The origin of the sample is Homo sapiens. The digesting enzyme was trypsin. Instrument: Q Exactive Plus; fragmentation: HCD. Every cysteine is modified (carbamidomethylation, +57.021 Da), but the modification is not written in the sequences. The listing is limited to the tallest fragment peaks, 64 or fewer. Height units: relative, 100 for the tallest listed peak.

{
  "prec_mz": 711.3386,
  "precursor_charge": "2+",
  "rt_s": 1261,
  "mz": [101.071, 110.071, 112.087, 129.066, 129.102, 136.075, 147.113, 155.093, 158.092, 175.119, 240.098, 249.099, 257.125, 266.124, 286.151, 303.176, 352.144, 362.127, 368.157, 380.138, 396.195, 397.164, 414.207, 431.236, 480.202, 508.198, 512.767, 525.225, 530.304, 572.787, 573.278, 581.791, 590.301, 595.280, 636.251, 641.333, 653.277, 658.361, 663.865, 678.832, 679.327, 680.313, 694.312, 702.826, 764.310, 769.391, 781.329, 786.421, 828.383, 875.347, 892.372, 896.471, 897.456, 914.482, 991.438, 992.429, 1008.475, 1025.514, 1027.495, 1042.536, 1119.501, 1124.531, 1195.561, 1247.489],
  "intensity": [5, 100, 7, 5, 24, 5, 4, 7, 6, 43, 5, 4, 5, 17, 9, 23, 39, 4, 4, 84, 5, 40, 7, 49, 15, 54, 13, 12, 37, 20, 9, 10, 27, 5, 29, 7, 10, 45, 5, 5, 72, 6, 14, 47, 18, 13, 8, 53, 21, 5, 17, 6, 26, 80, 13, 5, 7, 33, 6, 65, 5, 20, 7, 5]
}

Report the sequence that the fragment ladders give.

Neutral precursor mass: 1420.663 Da, from m/z 711.3386 at charge 2+.

The y ladder begins at 19.018 (water plus a proton) and is read from the C-terminus:
y1 175.119: +156.101 = R
y2 303.176: +128.057 = Q
y3 431.236: +128.060 = Q
y4 530.304: +99.068 = V
y5 658.361: +128.057 = Q
y6 786.421: +128.060 = Q
y7 914.482: +128.061 = Q
y8 1042.536: +128.054 = Q
Beyond the last y ion, up to the whole peptide (MH+): 379.13 = a stretch of undetermined residues

Series: b; read from: N-terminus; start: a proton (1.007):
b 380.138: +379.131 = a stretch of undetermined residues
b 508.198: +128.060 = Q
b 636.251: +128.053 = Q
b 764.310: +128.059 = Q
b 892.372: +128.062 = Q
b 991.438: +99.066 = V
b 1119.501: +128.063 = Q
Difference between MH+ less water and the last b ion: 284.16 = a gap (could be Q + R, in either order)

Putting the steps together: <379.131>QQQQVQQR. This is not a full sequence.

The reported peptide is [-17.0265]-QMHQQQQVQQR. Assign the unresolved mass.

[-17.0265]-QMH weighs 379.131, for the gap of 379.131.
The whole peptide comes to 1420.663 Da, against 1420.663 measured.

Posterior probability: 0.99
Annotated peaks:
- 110.071: imm. H
- 380.138: b3
- 914.482: y7
- 1042.536: y8
- 508.198: b4
- 786.421: y6
- 431.236: y3
- 702.826: parent-NH3++
- 658.361: y5
- 175.119: y1
- 397.164: internal MHQ
- 352.144: a3
- 530.304: y4
- 1025.514: y8-NH3
- 636.251: b5
- 590.301: y9++
- 897.456: y7-NH3
- 303.176: y2
- 764.310: b6
- 892.372: b7
- 266.124: internal HQ
- 480.202: a4
- 769.391: y6-NH3
- 991.438: b8
- 525.225: internal MHQQ
- 581.791: y9-NH3++
- 286.151: y2-NH3
- 414.207: y3-NH3
- 641.333: y5-NH3
- 112.087: imm. R-NH3
- 158.092: y1-NH3
- 101.071: imm. Q
- 1119.501: b9
- 257.125: internal QQ
- 875.347: b7-NH3
- 362.127: b3-H2O